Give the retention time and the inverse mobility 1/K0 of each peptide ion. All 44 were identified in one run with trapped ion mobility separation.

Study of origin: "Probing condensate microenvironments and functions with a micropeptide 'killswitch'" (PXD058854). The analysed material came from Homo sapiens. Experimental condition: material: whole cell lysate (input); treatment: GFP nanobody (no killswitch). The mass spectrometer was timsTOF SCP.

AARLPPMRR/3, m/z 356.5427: 13.8 min, 1/K0 0.690
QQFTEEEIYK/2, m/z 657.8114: 25.8 min, 1/K0 0.973
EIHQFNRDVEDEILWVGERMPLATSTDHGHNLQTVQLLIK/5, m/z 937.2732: 55.0 min, 1/K0 1.068
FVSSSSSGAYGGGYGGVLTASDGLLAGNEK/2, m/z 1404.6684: 45.0 min, 1/K0 1.388
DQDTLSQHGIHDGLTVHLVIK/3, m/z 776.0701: 37.1 min, 1/K0 1.025
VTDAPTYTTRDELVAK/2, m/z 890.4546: 23.4 min, 1/K0 1.146
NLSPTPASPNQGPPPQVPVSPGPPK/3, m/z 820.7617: 32.6 min, 1/K0 0.931
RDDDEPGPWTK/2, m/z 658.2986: 17.4 min, 1/K0 0.936
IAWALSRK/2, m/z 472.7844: 24.9 min, 1/K0 0.828
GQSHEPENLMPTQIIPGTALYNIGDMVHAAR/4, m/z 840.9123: 54.4 min, 1/K0 1.071
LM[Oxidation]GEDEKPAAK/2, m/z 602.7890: 13.0 min, 1/K0 0.918
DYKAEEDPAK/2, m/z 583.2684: 11.8 min, 1/K0 0.899
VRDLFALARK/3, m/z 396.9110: 28.2 min, 1/K0 0.714
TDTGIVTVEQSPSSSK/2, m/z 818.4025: 22.4 min, 1/K0 1.043
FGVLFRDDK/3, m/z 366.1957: 30.8 min, 1/K0 0.715
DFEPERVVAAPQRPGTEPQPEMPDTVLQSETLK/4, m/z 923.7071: 41.9 min, 1/K0 0.942
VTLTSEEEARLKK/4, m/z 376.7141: 18.0 min, 1/K0 0.697
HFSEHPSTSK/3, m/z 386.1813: 10.7 min, 1/K0 0.752
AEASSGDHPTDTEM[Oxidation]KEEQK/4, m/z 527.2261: 10.8 min, 1/K0 0.827
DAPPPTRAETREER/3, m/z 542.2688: 11.2 min, 1/K0 0.838
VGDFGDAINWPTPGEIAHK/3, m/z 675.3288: 44.1 min, 1/K0 0.899
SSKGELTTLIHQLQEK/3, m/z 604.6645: 38.2 min, 1/K0 0.916
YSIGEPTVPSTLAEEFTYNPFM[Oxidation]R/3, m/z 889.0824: 57.5 min, 1/K0 1.068
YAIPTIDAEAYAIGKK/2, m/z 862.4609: 40.4 min, 1/K0 1.161
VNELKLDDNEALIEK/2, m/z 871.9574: 32.8 min, 1/K0 1.142
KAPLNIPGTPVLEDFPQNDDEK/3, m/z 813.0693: 43.7 min, 1/K0 0.951
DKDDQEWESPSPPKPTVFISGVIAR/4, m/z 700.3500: 45.4 min, 1/K0 0.917
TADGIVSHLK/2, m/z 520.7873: 20.8 min, 1/K0 0.890
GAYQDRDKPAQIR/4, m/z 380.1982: 12.2 min, 1/K0 0.715
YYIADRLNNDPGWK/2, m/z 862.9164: 31.6 min, 1/K0 1.106
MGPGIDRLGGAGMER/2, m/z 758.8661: 27.2 min, 1/K0 1.040
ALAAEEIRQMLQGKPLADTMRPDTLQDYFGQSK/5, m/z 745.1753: 52.7 min, 1/K0 1.012
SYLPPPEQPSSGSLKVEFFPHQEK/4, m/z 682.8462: 39.5 min, 1/K0 0.937
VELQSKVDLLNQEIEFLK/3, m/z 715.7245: 50.4 min, 1/K0 0.936
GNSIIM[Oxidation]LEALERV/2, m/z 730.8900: 47.4 min, 1/K0 1.010
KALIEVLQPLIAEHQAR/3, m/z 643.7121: 44.8 min, 1/K0 0.949
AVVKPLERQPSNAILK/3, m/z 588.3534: 30.4 min, 1/K0 0.928
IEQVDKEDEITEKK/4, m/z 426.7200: 14.8 min, 1/K0 0.733
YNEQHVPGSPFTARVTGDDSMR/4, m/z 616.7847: 29.1 min, 1/K0 0.919
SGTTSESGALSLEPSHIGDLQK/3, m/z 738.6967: 34.5 min, 1/K0 0.926
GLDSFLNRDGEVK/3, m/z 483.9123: 32.5 min, 1/K0 0.752
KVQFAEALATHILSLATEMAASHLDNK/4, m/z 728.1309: 62.7 min, 1/K0 0.997
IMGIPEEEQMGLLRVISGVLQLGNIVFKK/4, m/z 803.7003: 64.8 min, 1/K0 1.018
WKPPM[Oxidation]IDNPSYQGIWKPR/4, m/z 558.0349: 38.6 min, 1/K0 0.850